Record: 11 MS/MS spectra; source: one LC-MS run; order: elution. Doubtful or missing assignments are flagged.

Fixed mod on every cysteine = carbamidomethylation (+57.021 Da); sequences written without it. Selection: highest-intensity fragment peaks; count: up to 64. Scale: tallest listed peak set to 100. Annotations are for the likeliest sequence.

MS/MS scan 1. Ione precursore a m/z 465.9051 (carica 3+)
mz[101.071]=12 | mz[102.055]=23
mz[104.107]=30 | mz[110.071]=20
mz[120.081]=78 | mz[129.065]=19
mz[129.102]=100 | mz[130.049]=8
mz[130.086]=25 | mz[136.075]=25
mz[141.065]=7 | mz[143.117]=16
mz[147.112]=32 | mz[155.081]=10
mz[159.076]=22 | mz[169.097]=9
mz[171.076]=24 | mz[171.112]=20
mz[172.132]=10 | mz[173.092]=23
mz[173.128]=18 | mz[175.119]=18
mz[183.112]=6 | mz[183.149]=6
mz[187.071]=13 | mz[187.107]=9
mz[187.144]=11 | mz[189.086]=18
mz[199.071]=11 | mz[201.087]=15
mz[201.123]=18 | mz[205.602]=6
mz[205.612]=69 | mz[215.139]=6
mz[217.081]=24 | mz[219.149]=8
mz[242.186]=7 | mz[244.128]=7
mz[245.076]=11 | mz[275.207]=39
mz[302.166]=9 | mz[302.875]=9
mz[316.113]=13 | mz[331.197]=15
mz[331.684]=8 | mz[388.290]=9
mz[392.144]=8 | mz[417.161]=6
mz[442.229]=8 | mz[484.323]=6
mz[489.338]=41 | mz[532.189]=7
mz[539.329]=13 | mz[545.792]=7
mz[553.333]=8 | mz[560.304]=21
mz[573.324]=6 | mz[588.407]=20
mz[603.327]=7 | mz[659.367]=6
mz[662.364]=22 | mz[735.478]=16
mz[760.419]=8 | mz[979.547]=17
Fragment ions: 102.06 (imm E), 120.08 (imm F), 129.10 (y1-H2O+), 130.09 (y1-NH3+), 147.11 (y1+), 189.09 (a2+), 199.07 (b2-H2O+), 217.08 (b2+), 275.21 (y2+), 316.11 (internal N(+0.98)AE), 388.29 (y3+), 392.14 (internal N(+0.98)EF), 417.16 (b4+), 489.34 (y4+), 532.19 (b5+), 545.79 (y9-H2O++), 588.41 (y5+), 735.48 (y6+), 979.55 (y8+)
Match: TN(+0.98)AEN(+0.98)EFVTIKK - firm, 98%

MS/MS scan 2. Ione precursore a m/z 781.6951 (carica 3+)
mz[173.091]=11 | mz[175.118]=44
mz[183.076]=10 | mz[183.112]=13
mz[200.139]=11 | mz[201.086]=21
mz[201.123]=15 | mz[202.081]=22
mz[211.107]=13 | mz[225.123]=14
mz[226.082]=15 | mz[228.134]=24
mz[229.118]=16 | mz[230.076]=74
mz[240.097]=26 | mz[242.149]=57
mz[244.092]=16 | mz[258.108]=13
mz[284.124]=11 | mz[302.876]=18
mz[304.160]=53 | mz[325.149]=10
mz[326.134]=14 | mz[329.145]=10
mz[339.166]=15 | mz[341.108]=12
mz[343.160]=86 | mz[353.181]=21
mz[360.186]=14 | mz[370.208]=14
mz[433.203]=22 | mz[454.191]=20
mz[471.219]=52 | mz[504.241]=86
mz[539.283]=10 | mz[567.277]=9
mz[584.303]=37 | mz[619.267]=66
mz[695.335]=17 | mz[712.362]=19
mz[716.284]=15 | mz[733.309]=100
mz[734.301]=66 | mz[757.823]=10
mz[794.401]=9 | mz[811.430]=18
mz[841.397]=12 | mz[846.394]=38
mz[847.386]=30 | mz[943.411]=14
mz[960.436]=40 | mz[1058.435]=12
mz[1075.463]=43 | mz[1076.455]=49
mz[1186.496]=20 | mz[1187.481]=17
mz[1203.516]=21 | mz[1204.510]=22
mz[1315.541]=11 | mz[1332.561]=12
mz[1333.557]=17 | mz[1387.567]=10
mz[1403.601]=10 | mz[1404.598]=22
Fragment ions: 173.09 (internal AE-CO), 175.12 (y1+), 183.08 (internal AE-H2O), 200.14 (internal QV-CO), 201.09 (internal AE), 201.12 (internal DL-CO), 202.08 (a2+), 228.13 (internal QV), 229.12 (internal DL), 230.08 (b2+), 240.10 (internal EQ-H2O), 242.15 (internal LQ), 244.09 (internal QD), 258.11 (internal EQ), 304.16 (y2+), 325.15 (b3-H2O+), 326.13 (b3-NH3+), 329.15 (internal QAE), 343.16 (b3+), 370.21 (internal QLQ), 433.20 (y3+), 454.19 (b4-NH3+), 471.22 (b4+), 504.24 (y4+), 567.28 (b5-NH3+), 584.30 (b5+), 619.27 (y5+), 695.34 (b6-NH3+), 712.36 (b6+), 716.28 (y6-NH3+), 733.31 (y6+), 757.82 (y13-NH3++), 794.40 (b7-NH3+), 811.43 (b7+), 846.39 (y7+), 943.41 (y8-NH3+), 960.44 (y8+), 1058.44 (y9-NH3+), 1075.46 (y9+), 1186.50 (y10-NH3+), 1203.52 (y10+), 1204.51 (y10+ iso1), 1315.54 (y11-NH3+), 1332.56 (y11+), 1333.56 (y11+ iso1), 1403.60 (y12+), 1404.60 (y12+ iso1)
Match: NDLQLQVQAEQDNLNDAEER picked at isotope +1 - tentative, 45%; or NDLQLQVQ(+0.98)AEQDNLNDAEER - speculative, 25%; or NDLQLQVQAEQ(+0.98)DNLNDAEER - speculative, 15%

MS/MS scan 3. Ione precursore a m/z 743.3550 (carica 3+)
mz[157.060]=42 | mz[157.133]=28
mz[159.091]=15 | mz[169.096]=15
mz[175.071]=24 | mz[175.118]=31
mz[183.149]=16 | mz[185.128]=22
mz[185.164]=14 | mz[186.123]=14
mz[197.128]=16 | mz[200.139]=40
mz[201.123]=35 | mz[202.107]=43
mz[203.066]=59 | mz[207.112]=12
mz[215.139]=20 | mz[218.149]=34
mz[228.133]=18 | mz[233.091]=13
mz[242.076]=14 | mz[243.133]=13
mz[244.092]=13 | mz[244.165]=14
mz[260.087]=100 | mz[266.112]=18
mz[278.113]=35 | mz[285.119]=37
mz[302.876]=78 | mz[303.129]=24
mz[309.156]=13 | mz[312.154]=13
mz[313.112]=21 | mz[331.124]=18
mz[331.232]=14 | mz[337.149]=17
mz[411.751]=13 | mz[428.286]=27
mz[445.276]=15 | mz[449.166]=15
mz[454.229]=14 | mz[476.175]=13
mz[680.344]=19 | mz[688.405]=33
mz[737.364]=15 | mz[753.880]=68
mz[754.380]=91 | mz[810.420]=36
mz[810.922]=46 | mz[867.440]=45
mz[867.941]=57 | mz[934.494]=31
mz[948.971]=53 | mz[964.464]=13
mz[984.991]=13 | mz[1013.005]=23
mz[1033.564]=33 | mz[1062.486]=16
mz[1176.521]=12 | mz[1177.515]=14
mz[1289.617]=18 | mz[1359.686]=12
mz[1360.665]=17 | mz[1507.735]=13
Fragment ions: 175.07 (a2+), 200.14 (y2-H2O+), 201.12 (y2-NH3+), 203.07 (b2+), 218.15 (y2+), 242.08 (b3-H2O+), 244.09 (internal N(+0.98)GA), 260.09 (b3+), 303.13 (a4+), 313.11 (b4-H2O+), 331.12 (b4+), 331.23 (y3+), 445.28 (y4+), 476.18 (b5-H2O+), 680.34 (y12++), 753.88 (y13++), 754.38 (y13++ iso1), 810.42 (y14++), 810.92 (y14++ iso1), 867.44 (y15++), 867.94 (y15++ iso1), 948.97 (y16++), 1013.01 (y18++), 1359.69 (y12+)
Match: SN(+0.98)GAYNIFANDRESIENLAK picked at isotope +1 - good, 90%

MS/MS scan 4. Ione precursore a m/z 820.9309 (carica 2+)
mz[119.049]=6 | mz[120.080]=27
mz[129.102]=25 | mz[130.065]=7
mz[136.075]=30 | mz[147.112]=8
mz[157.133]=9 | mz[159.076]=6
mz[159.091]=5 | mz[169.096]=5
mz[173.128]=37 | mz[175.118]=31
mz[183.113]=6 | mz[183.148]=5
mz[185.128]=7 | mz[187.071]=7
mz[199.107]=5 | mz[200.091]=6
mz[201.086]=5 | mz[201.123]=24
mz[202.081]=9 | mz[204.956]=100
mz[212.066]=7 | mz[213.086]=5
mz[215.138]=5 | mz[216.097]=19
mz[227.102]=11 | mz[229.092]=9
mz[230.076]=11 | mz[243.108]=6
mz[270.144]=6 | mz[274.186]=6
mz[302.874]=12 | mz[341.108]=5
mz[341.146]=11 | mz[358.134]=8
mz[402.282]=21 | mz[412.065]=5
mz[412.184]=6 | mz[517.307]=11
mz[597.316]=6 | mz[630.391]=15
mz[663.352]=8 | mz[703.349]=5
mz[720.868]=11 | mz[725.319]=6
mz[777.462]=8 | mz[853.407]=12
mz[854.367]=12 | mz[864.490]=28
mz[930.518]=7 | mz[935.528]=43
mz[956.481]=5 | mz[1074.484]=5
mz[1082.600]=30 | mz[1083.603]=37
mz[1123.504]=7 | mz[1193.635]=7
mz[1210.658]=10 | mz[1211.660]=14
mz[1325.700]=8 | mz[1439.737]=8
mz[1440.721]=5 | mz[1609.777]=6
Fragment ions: 120.08 (imm F), 173.13 (a2+), 175.12 (y1+), 183.11 (b2-H2O+), 201.12 (b2+), 274.19 (y2+), 402.28 (y3+), 517.31 (y4+), 630.39 (y5+), 663.35 (y11++), 720.87 (y12++), 777.46 (y6+), 864.49 (y7+), 935.53 (y8+), 1082.60 (y9+), 1083.60 (y9+ iso1), 1325.70 (y11+), 1440.72 (y12+)
Match: SLN(+0.98)N(+0.98)KFASFIDKVR - good, 85%; or something else - speculative, 15%

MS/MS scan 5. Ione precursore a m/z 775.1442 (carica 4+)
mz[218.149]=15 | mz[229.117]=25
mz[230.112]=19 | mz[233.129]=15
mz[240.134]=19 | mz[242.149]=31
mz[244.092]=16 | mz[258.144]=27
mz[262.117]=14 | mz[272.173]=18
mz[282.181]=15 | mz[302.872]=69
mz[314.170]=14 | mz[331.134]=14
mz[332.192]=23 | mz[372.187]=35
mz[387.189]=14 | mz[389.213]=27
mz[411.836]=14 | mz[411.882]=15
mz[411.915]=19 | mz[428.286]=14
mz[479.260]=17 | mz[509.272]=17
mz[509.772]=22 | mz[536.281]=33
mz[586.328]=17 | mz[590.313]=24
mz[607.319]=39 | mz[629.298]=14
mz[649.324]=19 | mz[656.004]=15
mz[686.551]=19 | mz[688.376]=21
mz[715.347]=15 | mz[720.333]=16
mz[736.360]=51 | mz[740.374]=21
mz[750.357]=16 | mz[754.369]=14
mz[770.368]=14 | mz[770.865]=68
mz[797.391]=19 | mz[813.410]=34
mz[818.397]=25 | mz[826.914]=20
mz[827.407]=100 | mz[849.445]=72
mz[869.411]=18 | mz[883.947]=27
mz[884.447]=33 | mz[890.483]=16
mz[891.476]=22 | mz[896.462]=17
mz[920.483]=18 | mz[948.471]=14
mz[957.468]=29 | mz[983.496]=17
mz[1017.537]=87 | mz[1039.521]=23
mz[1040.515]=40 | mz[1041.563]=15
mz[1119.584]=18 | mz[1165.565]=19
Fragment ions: 218.15 (y2+), 240.13 (b2-H2O+), 242.15 (internal QI), 244.09 (internal EN), 258.14 (b2+), 282.18 (internal PAL), 314.17 (internal ALE), 332.19 (y3+), 372.19 (b3+), 389.21 (y4+), 509.27 (y10++), 509.77 (y10++ iso1), 536.28 (y5+), 607.32 (y6+), 649.32 (b12++), 656.00 (b18+++), 736.36 (y7+), 770.87 (b14++), 818.40 (b15-H2O++), 827.41 (b15++), 849.45 (y8+), 883.95 (b16++), 884.45 (b16++ iso1), 920.48 (y9+), 983.50 (b18++), 1017.54 (y10+), 1040.52 (b19++)
Match: KENPN(+0.98)ANKGTLEDQIIQANPALEAFGNAK picked at isotope +1 - good, 90%

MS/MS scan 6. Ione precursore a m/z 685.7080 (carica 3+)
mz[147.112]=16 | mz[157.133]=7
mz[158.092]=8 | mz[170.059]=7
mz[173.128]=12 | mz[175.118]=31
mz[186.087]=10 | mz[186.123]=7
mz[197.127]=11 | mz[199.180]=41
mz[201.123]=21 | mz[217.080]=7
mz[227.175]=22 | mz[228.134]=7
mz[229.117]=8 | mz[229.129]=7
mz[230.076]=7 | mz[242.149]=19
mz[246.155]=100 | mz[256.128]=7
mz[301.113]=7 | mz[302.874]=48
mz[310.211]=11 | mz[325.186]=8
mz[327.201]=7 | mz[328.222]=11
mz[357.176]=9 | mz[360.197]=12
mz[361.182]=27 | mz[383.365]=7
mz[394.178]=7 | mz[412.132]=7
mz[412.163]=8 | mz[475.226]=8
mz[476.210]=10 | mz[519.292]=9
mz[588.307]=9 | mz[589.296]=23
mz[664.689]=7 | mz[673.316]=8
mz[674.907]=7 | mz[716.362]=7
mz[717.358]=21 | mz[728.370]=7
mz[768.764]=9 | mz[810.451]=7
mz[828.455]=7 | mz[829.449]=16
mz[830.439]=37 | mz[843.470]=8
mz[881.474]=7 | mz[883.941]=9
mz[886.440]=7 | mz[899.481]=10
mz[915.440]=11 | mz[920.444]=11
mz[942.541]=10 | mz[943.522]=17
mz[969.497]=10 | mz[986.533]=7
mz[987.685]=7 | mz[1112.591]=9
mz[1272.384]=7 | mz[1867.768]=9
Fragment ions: 158.09 (y1-NH3+), 173.13 (internal TV-CO), 175.12 (y1+), 186.09 (internal NA), 199.18 (a2+), 201.12 (internal TV), 227.18 (b2+), 229.12 (internal ID), 229.13 (y2-NH3+), 230.08 (internal DN), 242.15 (internal LQ), 246.16 (y2+), 301.11 (internal DNA), 310.21 (b3-H2O+), 327.20 (internal NVL), 328.22 (b3+), 357.18 (internal QID), 361.18 (y3+), 476.21 (y4+), 589.30 (y5+), 717.36 (y6+), 830.44 (y7+), 881.47 (b9-H2O+), 899.48 (b9+), 943.52 (y8+), 1112.59 (b11+)
Match: ILTATVDNANVLLQIDN(+0.98)AR - firm, 98%

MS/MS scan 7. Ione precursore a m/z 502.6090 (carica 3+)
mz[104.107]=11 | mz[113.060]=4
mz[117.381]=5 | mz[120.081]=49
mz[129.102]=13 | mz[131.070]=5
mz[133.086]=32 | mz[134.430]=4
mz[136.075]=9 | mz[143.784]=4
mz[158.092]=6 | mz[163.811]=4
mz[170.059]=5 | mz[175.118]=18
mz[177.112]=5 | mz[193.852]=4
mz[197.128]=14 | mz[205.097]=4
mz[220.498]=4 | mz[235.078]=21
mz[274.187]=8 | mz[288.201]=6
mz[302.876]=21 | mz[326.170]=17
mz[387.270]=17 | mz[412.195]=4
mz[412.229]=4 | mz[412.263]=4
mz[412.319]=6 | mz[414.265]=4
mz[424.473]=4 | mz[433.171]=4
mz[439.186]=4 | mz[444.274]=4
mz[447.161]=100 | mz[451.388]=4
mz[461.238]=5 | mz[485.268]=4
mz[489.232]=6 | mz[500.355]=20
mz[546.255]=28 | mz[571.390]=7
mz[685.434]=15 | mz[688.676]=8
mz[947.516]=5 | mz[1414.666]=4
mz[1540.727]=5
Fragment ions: 120.08 (imm F), 136.08 (imm Y), 158.09 (y1-NH3+), 175.12 (y1+), 197.13 (b2+), 274.19 (y2+), 326.17 (b3+), 387.27 (y3+), 461.24 (a4+), 489.23 (b4+), 500.36 (y4+), 546.26 (b5+), 571.39 (y5+), 685.43 (y6+)
Match: (+26.02)-LGEYGFQNAILVR - tentative, 45%; or (+26.02)-LGEYGFQNALIVR - tentative, 45%
The I/L forms fit the peaks equally well.

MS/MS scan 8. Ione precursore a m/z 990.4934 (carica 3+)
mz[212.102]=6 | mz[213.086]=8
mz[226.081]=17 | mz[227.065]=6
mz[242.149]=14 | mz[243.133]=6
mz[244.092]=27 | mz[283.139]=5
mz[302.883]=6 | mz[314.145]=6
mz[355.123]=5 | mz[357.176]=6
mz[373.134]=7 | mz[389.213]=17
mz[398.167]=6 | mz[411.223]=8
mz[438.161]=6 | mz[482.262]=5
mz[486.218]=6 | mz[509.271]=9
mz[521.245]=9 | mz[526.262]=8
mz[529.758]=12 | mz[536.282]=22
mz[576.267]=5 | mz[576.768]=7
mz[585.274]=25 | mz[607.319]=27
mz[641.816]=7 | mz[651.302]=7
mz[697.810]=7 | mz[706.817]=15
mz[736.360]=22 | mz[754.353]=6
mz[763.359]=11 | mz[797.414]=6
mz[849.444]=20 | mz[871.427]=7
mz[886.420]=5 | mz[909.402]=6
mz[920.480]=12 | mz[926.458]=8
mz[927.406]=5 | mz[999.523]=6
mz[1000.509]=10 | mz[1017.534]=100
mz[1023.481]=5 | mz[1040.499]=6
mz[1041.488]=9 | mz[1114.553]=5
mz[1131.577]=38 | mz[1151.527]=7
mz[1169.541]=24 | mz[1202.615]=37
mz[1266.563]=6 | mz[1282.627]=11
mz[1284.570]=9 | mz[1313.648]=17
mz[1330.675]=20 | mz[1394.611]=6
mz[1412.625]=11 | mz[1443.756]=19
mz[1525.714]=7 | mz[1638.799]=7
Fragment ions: 212.10 (internal NP), 213.09 (internal PN(+0.98)), 226.08 (b2-H2O+), 227.07 (b2-NH3+), 242.15 (internal QI), 243.13 (internal LE), 244.09 (b2+), 283.14 (internal ANP), 314.15 (internal QAN), 355.12 (internal EDQ-H2O), 357.18 (internal DQI), 373.13 (internal EDQ), 389.21 (y4+), 398.17 (internal NPN(+0.98)A), 411.22 (internal PALE), 438.16 (b4-H2O+), 482.26 (internal PALEA), 486.22 (internal LEDQ), 509.27 (y10++), 526.26 (internal PN(+0.98)ANK), 536.28 (y5+), 576.27 (b11-H2O++), 576.77 (b11-H2O++ iso1), 585.27 (b11++), 607.32 (y6+), 697.81 (b13-H2O++), 706.82 (b13++), 736.36 (y7+), 754.35 (b14-H2O++), 763.36 (b14++), 849.44 (y8+), 909.40 (b9-H2O+), 920.48 (y9+), 999.52 (y10-H2O+), 1000.51 (y10-NH3+), 1017.53 (y10+), 1023.48 (b10-NH3+), 1040.50 (b10+), 1114.55 (y11-NH3+), 1131.58 (y11+), 1151.53 (b11-H2O+), 1169.54 (b11+), 1202.62 (y12+), 1266.56 (b12-H2O+), 1284.57 (b12+), 1313.65 (y13-NH3+), 1330.68 (y13+), 1394.61 (b13-H2O+), 1412.63 (b13+), 1443.76 (y14+), 1525.71 (b14+), 1638.80 (b15+)
Match: ENPN(+0.98)ANKGTLEDQIIQANPALEAFGNAK picked at isotope +1 - good, 90%

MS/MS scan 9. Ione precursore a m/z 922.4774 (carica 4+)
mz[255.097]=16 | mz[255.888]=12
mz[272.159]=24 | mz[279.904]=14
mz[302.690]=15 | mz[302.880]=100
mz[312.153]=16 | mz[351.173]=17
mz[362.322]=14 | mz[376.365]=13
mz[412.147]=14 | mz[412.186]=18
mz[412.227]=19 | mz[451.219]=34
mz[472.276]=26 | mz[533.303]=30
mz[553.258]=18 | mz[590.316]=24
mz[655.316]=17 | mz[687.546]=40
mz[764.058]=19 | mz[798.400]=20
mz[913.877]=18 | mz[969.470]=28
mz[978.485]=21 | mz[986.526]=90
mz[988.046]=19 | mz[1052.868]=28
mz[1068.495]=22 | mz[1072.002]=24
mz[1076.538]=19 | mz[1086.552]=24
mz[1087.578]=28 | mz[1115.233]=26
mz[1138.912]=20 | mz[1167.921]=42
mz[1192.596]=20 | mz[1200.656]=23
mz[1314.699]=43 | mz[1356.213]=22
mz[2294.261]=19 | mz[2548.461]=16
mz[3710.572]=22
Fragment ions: 272.16 (b3+), 533.30 (y5+), 986.53 (y9+), 1087.58 (y10+), 1200.66 (y11+), 1314.70 (y12+)
Match: IASASTWSDGGSVRPSYWLVLHNLTPQIDGSTLR picked at isotope +2 - tentative, 60%; or something else - tentative, 40%

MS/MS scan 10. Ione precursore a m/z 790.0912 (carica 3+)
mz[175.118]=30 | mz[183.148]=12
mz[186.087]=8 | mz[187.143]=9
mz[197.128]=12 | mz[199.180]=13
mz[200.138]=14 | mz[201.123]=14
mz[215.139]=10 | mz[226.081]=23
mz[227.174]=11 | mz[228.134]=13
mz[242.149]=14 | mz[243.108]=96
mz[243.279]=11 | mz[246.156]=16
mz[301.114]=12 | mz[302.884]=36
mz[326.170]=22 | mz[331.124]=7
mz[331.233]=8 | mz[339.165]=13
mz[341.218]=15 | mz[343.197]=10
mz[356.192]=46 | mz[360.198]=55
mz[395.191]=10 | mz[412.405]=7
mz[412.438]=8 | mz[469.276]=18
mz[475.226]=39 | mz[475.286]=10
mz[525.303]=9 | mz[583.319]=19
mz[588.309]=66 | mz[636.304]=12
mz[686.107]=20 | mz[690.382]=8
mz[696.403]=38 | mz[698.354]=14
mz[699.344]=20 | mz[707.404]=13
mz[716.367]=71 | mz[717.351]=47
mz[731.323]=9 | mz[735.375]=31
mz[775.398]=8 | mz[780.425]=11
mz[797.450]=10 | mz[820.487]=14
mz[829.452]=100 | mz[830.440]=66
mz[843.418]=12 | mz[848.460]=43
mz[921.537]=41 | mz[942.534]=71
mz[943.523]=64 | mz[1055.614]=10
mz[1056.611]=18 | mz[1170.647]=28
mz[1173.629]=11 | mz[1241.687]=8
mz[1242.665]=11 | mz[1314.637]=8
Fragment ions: 175.12 (y1+), 186.09 (internal NA), 187.14 (internal LT-CO), 197.13 (internal LT-H2O), 199.18 (internal IL-CO), 200.14 (internal LN-CO), 215.14 (internal LT), 226.08 (b2-NH3+), 227.17 (internal IL), 228.13 (internal LN), 242.15 (internal QI), 243.11 (b2+), 246.16 (y2+), 301.11 (internal DNA), 331.12 (internal TDN), 339.17 (b3-NH3+), 341.22 (internal ILN), 356.19 (b3+), 360.20 (y3+), 469.28 (b4+), 475.23 (y4+), 583.32 (b5+), 588.31 (y5+), 696.40 (b6+), 698.35 (y6-H2O+), 699.34 (y6-NH3+), 716.37 (y6+), 780.43 (b7-NH3+), 797.45 (b7+), 829.45 (y7+), 942.53 (y8+), 1055.61 (y9+), 1170.65 (y10+), 1241.69 (y11+)
Match: NQILNLTTDNAN(+0.98)ILLQIDNAR - tentative, 40%; or NQILNLTTDNANILLQIDNAR picked at isotope +1 - tentative, 40%; or something else - speculative, 20%
Either deamidation, or the instrument picked a heavier isotope.

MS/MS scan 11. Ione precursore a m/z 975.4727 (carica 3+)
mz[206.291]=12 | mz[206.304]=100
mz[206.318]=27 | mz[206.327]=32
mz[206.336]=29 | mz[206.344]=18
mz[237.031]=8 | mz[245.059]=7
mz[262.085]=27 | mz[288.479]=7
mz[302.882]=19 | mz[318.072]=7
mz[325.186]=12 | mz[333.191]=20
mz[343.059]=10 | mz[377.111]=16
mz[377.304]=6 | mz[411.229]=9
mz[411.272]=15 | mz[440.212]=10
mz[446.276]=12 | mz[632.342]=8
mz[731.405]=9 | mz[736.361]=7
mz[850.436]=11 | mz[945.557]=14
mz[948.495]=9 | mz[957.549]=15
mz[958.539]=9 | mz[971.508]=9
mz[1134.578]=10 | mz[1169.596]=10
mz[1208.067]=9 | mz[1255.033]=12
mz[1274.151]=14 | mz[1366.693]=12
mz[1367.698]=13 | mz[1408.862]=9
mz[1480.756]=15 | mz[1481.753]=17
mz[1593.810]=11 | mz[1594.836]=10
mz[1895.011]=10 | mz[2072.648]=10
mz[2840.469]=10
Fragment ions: 245.06 (b2-NH3+), 262.09 (b2+), 325.19 (internal PLN), 333.19 (y2+), 377.11 (b3+), 440.21 (internal DPLN), 446.28 (y3+), 632.34 (y5+), 731.41 (y6+), 1274.15 (y23++), 1366.69 (y12+), 1367.70 (y12+ iso1), 1480.76 (y13+), 1481.75 (y13+ iso1), 1593.81 (y14+)
Match: NM(+15.99)DPLNDNVTSLLNASSDKFVADLWK picked at isotope +1 - fair, 65%; or NM(+15.99)DPLN(+0.98)DNVTSLLNASSDKFVADLWK - speculative, 10%; or NM(+15.99)DPLNDN(+0.98)VTSLLNASSDKFVADLWK - speculative, 10%; or something else - speculative, 15%

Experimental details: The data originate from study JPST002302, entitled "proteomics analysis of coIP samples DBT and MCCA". Taxon: Mus musculus. Conditions of this sample: treatment: anti-MCCA antibody pull-down. Proteins were digested with trypsin. The spectra come from Q Exactive, and fragmentation was by HCD.